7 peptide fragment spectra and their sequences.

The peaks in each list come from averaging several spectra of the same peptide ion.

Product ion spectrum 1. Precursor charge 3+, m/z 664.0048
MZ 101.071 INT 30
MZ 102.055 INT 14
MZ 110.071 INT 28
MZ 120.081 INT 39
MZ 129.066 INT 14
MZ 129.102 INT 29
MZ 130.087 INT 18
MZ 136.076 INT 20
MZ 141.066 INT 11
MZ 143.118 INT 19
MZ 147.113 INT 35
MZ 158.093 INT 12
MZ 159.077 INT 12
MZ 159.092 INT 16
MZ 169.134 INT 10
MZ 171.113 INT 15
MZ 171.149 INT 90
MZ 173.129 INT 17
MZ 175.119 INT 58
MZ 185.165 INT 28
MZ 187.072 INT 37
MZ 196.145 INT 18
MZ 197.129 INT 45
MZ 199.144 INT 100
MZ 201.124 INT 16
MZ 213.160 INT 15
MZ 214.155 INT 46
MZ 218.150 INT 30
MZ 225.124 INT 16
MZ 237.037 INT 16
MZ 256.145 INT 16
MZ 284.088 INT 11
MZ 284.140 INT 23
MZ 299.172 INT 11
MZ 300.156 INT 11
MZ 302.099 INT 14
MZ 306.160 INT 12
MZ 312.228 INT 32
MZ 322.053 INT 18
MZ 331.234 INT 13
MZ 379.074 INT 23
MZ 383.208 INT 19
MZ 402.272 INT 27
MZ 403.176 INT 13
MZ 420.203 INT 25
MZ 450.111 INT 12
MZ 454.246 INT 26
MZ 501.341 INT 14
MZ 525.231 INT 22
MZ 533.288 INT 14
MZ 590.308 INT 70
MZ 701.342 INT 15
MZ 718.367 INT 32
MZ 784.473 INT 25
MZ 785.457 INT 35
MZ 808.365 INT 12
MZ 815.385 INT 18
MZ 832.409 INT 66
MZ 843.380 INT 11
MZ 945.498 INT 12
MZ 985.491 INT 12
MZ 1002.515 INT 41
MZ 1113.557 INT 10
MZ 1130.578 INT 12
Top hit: [+104.0262]-VVIVGC[+57.0215]GAQGLNQGLNMR
Match confidence: 0.99
Residues the ladder does not order: V1-A8
Explained peaks:
ion	m/z
imm. Q	101.071
y1-NH3	158.093
y1	175.119
int(QGL)	299.172
y2	306.160
int(VIV)	312.228
y3-NH3	403.176
y3	420.203
y4	533.288
y5	590.308
y6-NH3	701.342
y6	718.367
y7-NH3	815.385
y7	832.409
y8	945.498
y9-NH3	985.491
y9	1002.515
y10-NH3	1113.557
y10	1130.578

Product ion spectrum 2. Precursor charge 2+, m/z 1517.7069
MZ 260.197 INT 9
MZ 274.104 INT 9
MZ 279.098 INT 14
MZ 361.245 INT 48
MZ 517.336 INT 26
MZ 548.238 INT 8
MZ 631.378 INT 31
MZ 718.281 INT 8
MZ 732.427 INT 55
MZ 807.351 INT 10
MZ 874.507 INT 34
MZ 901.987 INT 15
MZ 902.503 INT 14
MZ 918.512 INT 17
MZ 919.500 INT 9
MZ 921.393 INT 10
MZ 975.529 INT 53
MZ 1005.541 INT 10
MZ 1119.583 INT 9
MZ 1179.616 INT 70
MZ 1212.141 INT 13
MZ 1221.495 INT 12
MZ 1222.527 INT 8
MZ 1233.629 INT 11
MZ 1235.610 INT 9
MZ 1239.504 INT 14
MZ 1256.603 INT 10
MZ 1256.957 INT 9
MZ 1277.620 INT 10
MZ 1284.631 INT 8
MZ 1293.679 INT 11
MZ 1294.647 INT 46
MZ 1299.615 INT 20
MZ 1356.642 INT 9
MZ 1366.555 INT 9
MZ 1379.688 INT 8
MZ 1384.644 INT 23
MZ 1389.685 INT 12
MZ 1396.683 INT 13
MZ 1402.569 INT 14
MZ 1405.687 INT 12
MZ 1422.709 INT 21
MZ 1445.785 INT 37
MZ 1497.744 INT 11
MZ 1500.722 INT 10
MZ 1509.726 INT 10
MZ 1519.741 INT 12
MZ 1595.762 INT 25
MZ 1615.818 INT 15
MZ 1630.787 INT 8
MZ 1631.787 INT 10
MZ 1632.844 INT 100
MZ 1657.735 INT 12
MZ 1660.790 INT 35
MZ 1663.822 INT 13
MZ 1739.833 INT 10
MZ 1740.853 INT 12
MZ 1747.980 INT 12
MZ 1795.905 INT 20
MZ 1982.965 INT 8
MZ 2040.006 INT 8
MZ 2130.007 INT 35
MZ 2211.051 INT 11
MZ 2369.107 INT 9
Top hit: YDVSTTGTGGGGGEYPLQDGFGWTNGVTLK
Match confidence: 0.90
Residues the ladder does not order: Y1-D2, V3-E14, P16-L17, G20-F21, G26-V27, L29-K30
Explained peaks:
ion	m/z
y2	260.197
b2	279.098
y3	361.245
y5	517.336
b5-H2O	548.238
y6	631.378
y7	732.427
b8-H2O	807.351
y8	918.512
y8 iso1	919.500
b10-H2O	921.393
y9	975.529
y11	1179.616
b14-H2O	1221.495
b14	1239.504
y12-NH3	1277.620
y12	1294.647
b15	1402.569
y13-NH3	1405.687
y13	1422.709
y15-NH3	1615.818
y15	1632.844
y16	1795.905

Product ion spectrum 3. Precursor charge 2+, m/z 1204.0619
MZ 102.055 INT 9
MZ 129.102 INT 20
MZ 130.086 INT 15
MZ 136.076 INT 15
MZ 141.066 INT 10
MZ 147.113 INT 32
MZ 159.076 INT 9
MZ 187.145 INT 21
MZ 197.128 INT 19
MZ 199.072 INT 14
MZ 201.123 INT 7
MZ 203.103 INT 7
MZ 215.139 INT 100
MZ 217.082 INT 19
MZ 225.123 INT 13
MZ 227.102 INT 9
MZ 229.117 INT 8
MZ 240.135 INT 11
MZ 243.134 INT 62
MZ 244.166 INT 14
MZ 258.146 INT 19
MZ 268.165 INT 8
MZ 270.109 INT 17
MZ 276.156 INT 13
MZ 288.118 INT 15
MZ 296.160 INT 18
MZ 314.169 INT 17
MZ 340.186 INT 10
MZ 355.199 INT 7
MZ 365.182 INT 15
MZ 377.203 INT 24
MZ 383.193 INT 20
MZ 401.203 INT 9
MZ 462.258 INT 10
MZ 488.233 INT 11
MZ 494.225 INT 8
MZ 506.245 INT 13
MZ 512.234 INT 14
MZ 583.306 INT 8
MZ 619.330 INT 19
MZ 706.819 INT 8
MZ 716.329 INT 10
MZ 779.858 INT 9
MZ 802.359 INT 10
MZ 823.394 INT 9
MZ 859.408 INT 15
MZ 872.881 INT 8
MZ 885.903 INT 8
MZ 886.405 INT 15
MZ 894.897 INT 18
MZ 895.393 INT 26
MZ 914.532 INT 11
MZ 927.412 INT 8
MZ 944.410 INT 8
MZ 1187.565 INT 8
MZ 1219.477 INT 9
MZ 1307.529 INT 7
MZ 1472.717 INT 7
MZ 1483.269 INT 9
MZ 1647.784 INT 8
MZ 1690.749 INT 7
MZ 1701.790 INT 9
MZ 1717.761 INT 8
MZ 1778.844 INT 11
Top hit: ELASEVGSLLTYEATADLETEK with a potassium ion in place of a proton (+37.956 Da) (unlocalised)
Match confidence: 0.99
Explained peaks:
ion	m/z
a1	102.055
y1-H2O	129.102
y1-NH3	130.086
imm. Y	136.076
int(AS-H2O)	141.066
y1	147.113
int(AS)	159.076
int(SE-H2O)	199.072
int(SL)	201.123
a2	215.139
int(SE)	217.082
b2-H2O	225.123
int(EV)	229.117
b2	243.134
y2-H2O	258.146
int(ASE-H2O)	270.109
y2	276.156
int(ASE)	288.118
b3-H2O	296.160
b3	314.169
y3	377.203
b4-H2O	383.193
b4	401.203
y4-H2O	488.233
y4	506.245
b5-H2O	512.234
y5	619.330
y8	944.410
y11	1307.529

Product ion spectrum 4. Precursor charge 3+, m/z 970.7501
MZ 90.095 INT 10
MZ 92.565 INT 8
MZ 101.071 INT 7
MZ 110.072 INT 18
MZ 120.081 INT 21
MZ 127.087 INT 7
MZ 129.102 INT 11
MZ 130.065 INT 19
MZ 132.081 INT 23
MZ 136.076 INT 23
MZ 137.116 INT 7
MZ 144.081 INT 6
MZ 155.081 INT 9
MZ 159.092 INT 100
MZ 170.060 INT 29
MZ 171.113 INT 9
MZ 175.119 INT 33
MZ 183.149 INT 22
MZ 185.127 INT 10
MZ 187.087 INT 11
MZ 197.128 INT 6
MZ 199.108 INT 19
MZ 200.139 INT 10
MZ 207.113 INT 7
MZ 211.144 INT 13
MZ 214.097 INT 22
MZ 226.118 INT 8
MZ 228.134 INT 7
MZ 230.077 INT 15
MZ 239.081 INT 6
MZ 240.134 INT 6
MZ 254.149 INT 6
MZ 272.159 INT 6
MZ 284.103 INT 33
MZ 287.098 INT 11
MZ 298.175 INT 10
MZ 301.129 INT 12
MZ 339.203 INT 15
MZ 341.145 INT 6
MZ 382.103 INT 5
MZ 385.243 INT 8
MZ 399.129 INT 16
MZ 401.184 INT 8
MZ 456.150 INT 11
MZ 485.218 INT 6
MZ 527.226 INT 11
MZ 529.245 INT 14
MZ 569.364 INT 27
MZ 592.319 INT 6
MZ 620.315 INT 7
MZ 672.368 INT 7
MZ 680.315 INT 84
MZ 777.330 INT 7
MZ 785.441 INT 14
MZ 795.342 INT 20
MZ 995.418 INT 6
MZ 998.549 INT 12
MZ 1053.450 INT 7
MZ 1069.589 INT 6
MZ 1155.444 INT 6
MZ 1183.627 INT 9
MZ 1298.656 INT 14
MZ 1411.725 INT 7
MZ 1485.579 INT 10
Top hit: WNDGVSFPIQSGHGC[+57.0215]LGCAEN[+0.9840]GFWDR
Match confidence: 0.90
Residues the ladder does not order: W1-N2, D3-H13, G14-L16, G17-C18, A19-E20, G22-D25
Explained peaks:
ion	m/z
imm. Q	101.071
imm. H	110.072
imm. F	120.081
imm. W	159.092
int(LG)	171.113
y1	175.119
int(PI-CO)	183.149
int(PI)	211.144
int(ND)	230.077
b2-NH3	284.103
int(NDG)	287.098
b2	301.129
int(PIQ)	339.203
b3-NH3	399.129
b4-NH3	456.150
int(PIQSGH)	620.315
y5	680.315
y6-H2O	777.330
y6	795.342
y8	995.418
y10	1155.444
y13	1485.579

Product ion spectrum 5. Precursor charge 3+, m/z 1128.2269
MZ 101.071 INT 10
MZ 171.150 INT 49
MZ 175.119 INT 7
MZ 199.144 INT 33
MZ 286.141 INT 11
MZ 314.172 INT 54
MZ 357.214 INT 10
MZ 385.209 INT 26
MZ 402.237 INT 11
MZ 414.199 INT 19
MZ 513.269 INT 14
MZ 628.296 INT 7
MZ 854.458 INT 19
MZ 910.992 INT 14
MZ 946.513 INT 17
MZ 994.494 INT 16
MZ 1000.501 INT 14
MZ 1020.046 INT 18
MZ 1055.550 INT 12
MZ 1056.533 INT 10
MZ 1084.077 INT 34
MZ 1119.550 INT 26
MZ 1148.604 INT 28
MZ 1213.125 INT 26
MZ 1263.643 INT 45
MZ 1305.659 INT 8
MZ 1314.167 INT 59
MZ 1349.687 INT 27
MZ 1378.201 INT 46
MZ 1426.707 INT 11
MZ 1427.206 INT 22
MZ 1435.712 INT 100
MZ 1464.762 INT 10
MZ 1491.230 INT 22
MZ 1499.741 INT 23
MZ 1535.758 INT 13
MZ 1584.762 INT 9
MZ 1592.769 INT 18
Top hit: VVDAQN[+0.9840]GATTEEGAFALSRPLQAGAFNYTLNR
Match confidence: 0.99
Residues the ladder does not order: G13-A14, S18-R19, P20-T29, L30-N31
Explained peaks:
ion	m/z
imm. Q	101.071
a2	171.150
y1	175.119
b2	199.144
int(VDA)	286.141
b3	314.172
a4	357.214
b4	385.209
int(VDAQ)	414.199
b5	513.269
b6	628.296
y15++	854.458
y16++	910.992
y17++	946.513
y18++	1020.046
y20++	1084.077
y21++	1148.604
y22++	1213.125
y23++	1263.643
y24-NH3++	1305.659
y24++	1314.167
y25++	1349.687
y26++	1378.201
y27-H2O++	1426.707
y27-NH3++	1427.206
y27++	1435.712
y13	1464.762
b29++	1491.230
y28++	1499.741
y30++	1592.769

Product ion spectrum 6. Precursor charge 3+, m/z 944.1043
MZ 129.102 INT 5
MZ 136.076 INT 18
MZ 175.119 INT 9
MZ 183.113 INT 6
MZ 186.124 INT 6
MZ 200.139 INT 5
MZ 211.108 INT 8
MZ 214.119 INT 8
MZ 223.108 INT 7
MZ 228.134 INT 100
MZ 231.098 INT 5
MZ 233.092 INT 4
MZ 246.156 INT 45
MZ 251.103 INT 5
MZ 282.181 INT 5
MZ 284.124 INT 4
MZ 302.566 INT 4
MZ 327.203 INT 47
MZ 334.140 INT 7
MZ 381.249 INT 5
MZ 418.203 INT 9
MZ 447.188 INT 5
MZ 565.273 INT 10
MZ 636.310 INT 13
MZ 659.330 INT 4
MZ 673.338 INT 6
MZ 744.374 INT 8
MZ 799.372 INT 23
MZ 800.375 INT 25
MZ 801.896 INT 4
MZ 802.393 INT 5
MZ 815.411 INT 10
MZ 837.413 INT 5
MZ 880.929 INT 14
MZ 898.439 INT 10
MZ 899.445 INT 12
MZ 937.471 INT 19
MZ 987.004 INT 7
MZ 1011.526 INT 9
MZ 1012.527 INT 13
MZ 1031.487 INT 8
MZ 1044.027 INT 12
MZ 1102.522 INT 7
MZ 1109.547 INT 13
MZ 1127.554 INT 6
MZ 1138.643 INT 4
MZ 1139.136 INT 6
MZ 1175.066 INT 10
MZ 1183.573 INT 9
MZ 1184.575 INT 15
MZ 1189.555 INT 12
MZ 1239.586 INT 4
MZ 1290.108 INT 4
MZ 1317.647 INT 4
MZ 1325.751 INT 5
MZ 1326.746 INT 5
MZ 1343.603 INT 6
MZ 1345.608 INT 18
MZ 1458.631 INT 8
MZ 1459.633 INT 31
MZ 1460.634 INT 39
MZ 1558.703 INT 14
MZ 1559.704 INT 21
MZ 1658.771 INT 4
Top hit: YSTEMMN[+0.9840]VISAGLDKSATDAANAAQNR
Match confidence: 0.99
Residues the ladder does not order: Y1-S2, T3-N7, G12-D14, T18-D19, N22-N26
Explained peaks:
ion	m/z
imm. Y	136.076
y1	175.119
a2	223.108
b2-H2O	233.092
b2	251.103
b3-H2O	334.140
y13++	659.330
y6	673.338
y7	744.374
y16++	801.896
y16++ iso1	802.393
y8	815.411
y17++	837.413
y18++	880.929
y19++	937.471
y20++	987.004
y10	1031.487
y11	1102.522
y12	1189.555
y13	1317.647

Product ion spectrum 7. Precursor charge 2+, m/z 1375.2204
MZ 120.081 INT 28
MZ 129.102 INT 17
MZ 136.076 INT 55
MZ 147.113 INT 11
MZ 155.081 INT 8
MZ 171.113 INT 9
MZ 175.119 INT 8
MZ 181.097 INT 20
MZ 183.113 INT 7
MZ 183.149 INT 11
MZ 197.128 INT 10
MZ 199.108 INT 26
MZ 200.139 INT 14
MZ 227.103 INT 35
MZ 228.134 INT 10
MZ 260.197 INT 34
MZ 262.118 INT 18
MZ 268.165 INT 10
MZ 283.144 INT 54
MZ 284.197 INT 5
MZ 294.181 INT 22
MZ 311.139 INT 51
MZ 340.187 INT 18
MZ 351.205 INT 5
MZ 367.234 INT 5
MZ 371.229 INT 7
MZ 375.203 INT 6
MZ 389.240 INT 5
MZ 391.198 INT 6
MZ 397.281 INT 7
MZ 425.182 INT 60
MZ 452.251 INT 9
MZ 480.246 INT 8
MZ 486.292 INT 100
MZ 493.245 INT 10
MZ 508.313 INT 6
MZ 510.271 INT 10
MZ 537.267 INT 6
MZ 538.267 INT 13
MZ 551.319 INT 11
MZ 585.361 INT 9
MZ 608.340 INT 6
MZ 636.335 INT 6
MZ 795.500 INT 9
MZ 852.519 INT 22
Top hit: YFNLPTILTTSFETGPN[+0.9840]GPLVPELK
Match confidence: 0.90
Residues the ladder does not order: Y1-F2, P5-N17, P19-L20
Explained peaks:
ion	m/z
imm. F	120.081
y1-H2O	129.102
imm. Y	136.076
y1	147.113
int(GP)	155.081
int(PT-CO)	171.113
int(PT-H2O)	181.097
int(VP)	197.128
int(PT)	199.108
int(NL-CO)	200.139
int(PE)	227.103
int(NL)	228.134
y2	260.197
int(FN)	262.118
int(GPL)	268.165
a2	283.144
b2	311.139
int(PEL)	340.187
int(GPLV)	367.234
y3-H2O	371.229
int(FNL)	375.203
y3	389.240
b3	425.182
int(PN[+0.9840]GPL)	480.246
y4	486.292
a4	510.271
b4	538.267
y5	585.361
y7	795.500
y8	852.519

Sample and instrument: The sample derives from Escherichia coli. Peptide fragmentation: HCD.